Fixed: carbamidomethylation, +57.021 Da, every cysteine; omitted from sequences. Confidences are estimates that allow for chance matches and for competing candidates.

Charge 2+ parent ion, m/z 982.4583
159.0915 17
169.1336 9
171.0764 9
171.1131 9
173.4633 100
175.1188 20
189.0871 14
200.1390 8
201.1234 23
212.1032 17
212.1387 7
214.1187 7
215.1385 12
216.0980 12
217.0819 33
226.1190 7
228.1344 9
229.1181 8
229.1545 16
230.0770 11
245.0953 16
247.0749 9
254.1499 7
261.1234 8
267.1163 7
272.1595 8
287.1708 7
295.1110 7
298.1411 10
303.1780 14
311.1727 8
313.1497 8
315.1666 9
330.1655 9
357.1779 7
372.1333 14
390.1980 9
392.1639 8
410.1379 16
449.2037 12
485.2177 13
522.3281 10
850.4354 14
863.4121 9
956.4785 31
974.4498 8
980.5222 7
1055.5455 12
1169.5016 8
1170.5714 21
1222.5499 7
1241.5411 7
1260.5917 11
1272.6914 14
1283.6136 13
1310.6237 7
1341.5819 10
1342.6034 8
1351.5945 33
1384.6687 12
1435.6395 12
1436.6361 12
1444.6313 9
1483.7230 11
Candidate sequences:
1) MDYAVDVDVPDENIVNR: 99%
Mods: none
Elemental formula: C83H130N22O31S
Theoretical neutral mass: 1962.8993 Da
Precursor error: +1.4 ppm
Share of listed intensity explained: 14%
Bonds covered: 7 of 16
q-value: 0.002
Observed mass: 1962.902 Da
Fragment assignments: y8 956.4785, y10 1170.5714, y1 175.1188, b3 410.1379, y9 1055.5455, y12 1384.6687, b2 247.0749

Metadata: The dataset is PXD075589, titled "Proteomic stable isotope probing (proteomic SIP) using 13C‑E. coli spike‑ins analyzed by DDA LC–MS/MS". Sample conditions: organism: mouse gut microbiome with Escherichia coli spike-in; material: feces peptides spiked with E. coli peptides; treatment: 13C-labeled E. coli peptide spike-in; dose: 2 atom% 13C. For digestion, trypsin was used. Recorded with HCD fragmentation (instrument: Orbitrap Fusion).